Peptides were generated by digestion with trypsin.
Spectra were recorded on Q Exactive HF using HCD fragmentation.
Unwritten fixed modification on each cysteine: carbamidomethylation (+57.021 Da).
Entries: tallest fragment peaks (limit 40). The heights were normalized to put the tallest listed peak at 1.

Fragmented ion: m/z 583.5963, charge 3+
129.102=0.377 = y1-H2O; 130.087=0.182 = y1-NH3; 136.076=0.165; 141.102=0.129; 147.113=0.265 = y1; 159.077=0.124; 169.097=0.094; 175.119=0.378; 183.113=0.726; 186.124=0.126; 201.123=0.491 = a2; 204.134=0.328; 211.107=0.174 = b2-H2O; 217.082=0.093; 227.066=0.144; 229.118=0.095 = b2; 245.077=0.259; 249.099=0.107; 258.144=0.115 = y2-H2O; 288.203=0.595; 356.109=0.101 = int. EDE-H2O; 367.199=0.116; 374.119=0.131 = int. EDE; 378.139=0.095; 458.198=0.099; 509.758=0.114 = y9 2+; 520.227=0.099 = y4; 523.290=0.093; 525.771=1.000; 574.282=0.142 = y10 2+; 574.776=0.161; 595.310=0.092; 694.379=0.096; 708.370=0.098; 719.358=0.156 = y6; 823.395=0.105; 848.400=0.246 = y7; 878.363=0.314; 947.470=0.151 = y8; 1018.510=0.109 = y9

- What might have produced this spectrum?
  1. EVEDEEAVEAKDEEK (99%)